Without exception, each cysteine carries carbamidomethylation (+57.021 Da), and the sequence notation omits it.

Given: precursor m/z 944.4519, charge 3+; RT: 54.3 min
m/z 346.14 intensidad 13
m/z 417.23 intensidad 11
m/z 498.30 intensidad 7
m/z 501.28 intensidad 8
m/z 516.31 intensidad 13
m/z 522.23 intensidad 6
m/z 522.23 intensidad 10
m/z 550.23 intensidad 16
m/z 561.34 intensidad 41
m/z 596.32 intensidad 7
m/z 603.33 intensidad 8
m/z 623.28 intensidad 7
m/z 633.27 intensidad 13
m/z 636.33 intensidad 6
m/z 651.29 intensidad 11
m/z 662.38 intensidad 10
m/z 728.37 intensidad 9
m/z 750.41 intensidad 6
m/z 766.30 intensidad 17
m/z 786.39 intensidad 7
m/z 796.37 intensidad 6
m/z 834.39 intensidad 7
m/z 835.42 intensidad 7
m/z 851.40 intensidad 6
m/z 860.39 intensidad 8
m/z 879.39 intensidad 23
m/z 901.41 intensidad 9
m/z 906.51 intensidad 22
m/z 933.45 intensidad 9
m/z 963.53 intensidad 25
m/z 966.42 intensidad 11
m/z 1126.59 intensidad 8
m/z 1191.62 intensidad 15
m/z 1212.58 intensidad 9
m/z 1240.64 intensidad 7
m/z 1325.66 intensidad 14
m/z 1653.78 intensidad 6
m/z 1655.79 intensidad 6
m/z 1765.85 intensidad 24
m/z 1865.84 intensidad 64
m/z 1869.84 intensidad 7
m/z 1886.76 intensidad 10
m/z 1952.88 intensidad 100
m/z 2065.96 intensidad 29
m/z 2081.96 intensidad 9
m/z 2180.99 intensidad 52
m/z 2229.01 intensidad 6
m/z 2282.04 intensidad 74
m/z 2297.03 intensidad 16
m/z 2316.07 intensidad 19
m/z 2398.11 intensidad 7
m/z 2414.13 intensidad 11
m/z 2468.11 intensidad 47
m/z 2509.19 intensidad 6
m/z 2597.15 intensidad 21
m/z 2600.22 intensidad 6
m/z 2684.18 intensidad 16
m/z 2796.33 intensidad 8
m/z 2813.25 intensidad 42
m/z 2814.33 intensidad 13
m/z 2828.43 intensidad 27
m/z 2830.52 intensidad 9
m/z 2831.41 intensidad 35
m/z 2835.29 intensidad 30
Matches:
* TTTIVSFSNDPDANQNYGPFTPGFIK, probability 0.90
PTMs: none
Elemental formula: C128H187N31O42
Bonds covered: 11 of 25
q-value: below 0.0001
Protein: ornithine aminotransferase (rocD, A0A3M7TM28)
Protein positions: 151-176
Taxon: Chryseobacterium nematophagum
Observed mass: 2830.334 Da
Residues whose order the peaks leave open: T1-I4, S8-D10, P11-Q15, P19-F20, P22-K26
Fragment assignments: y5 at 561.34; y6 at 662.38; y8 at 906.51; y9 at 963.53; y10 at 1126.59; y11 at 1240.64; y16 at 1765.85; y19 at 2081.96; y20 at 2229.01; y21 at 2316.07; b4 at 417.23; b5 at 516.31; b6 at 603.33; b7 at 750.41; y22-NH3 at 2398.11; b5-H2O at 498.30
Looks chimeric with: FSEWTDISPDSDMEPLFDAVCNKK, charge 3, m/z 944.43; its peaks: b4 at 550.23; b6 at 766.30; b7 at 879.39; b8 at 966.42; y10 at 1191.62; y16 at 1865.84; y17 at 1952.88; y18 at 2065.96; y19 at 2180.99; y20 at 2282.04; y21 at 2468.11; y22 at 2597.15; y23 at 2684.18

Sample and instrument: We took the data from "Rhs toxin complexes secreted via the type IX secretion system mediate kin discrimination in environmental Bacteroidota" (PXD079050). Biological source: Chryseobacterium nematophagum. Sample details: material: culture supernatant (secreted proteins); time: overnight culture; extract: TCA precipitation. Protease used: trypsin. The instrument in this experiment was timsTOF HT.